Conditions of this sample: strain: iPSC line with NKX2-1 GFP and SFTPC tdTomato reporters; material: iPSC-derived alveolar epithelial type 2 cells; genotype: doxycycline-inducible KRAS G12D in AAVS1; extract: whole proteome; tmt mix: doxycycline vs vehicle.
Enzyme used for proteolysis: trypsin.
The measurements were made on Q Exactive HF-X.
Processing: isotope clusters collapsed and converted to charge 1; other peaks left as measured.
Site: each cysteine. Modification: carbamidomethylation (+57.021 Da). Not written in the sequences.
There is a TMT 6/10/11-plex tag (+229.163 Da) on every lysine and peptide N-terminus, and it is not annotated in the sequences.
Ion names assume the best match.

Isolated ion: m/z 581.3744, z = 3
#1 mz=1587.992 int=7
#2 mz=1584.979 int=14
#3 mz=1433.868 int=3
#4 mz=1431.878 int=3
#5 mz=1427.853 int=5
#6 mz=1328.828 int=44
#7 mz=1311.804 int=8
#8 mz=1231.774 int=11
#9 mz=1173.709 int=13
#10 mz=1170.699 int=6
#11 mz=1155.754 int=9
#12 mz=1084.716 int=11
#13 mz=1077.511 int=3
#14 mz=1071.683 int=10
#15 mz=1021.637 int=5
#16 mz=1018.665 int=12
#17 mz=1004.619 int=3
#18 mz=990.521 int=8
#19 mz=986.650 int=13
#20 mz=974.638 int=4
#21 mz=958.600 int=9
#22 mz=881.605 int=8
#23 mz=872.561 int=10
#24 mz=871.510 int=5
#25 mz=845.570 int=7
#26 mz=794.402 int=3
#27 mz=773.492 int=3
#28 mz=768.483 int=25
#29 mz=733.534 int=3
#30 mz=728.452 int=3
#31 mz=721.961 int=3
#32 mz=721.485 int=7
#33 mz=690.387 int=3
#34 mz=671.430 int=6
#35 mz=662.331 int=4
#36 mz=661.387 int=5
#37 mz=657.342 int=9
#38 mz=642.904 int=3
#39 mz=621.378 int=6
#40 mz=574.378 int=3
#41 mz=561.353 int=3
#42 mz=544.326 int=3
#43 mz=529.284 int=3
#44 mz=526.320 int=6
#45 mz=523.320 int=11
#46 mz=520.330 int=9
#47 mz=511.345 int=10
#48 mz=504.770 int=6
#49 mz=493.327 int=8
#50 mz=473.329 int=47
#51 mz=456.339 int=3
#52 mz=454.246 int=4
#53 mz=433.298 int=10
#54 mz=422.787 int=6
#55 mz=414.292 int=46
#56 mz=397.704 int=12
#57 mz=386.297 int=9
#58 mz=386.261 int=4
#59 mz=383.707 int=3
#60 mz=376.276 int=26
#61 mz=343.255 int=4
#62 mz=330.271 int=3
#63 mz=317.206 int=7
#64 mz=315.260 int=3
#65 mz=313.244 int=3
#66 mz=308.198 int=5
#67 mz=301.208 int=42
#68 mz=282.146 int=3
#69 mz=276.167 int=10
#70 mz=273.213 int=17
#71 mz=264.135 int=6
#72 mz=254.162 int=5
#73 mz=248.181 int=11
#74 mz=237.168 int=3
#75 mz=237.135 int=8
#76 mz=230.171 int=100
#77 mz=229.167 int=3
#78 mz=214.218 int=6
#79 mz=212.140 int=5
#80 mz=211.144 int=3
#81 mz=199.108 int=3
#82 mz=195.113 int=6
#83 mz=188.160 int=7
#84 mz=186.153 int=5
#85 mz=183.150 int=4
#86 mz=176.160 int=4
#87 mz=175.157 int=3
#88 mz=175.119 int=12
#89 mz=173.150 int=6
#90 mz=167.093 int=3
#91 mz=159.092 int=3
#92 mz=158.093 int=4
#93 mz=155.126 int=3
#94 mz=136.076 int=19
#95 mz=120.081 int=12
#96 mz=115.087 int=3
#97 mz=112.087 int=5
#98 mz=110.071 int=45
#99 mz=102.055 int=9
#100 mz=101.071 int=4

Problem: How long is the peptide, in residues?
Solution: 12 residues.

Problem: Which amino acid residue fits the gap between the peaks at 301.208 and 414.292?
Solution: It works out to 113.084, which fits leucine or isoleucine (L/I) (residue mass 113.084).

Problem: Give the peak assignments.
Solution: y1 at 376.276; y2 at 473.329; y2++ at 237.168; y3 at 574.378; y4 at 671.430; y5 at 768.483; y7 at 1021.637; y9 at 1231.774; y10 at 1328.828; b1 at 301.208; b2 at 414.292; b3 at 511.345; b5 at 721.485; b7 at 974.638; b8 at 1071.683; y7-NH3 at 1004.619; y10-NH3 at 1311.804; a1 at 273.213; a2 at 386.297; internal-LPP at 308.198; internal-PPLPR at 561.353; R-NH3 immonium at 112.087; tag ion at 230.171

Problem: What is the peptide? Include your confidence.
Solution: {"ALPPLPRPPTPK": "99%"}

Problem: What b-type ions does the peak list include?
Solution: b1, b2, b3, b5, b7 and b8.

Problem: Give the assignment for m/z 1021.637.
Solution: The ion y7 gives the peak at m/z 1021.637; it corresponds to the last 7 residues (PRPPTPK), charge 1+.

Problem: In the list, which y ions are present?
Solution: y1, y2, y3, y4, y5, y7, y9 and y10.

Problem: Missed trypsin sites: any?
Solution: None were missed.